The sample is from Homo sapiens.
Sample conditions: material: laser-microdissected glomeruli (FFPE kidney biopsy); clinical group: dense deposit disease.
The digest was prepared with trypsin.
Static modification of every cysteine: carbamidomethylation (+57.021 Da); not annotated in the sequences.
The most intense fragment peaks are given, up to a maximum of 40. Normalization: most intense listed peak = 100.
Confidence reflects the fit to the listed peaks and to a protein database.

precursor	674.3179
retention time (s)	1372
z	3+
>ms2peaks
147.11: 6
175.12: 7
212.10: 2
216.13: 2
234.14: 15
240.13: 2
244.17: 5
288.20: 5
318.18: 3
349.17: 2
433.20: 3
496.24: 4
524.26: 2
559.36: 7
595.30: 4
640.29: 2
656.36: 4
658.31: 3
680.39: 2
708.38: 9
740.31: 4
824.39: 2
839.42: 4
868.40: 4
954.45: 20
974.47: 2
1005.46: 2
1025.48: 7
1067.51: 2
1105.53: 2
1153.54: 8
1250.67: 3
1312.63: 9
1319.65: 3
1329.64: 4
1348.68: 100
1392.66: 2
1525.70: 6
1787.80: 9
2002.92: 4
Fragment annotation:
y1 +K	147.11
y2 +S	234.14
y3 +N[Deamidated]	349.17
y4 +F	496.24
y6 +ED	740.31
y7 +K	868.40
y9 +AQ	1067.51
b4	524.26
b5 +A	595.30
b6 +L	708.38
b7 +M	839.42
b8 +D	954.45
b9 +A	1025.48
b10 +Q	1153.54
b13 +KED	1525.70
b15 +FN[Deamidated]	1787.80
y2-H2O	216.13
b12-H2O	1392.66
a6	680.39
Leading candidate: HRTEALMDAQKEDFN[Deamidated]SK
Estimated confidence: 99%
Monoisotopic mass: 2019.9320 Da | Precursor error: -0.1 ppm | Bond coverage: 12 of 16 | Source protein: Laminin subunit beta-2 (LAMB2, P55268) | Protein positions: 1366-1382 | Species: Homo sapiens | Observed mass: 2019.932 Da | Stretches of unproven order: H1-E4, E12-D13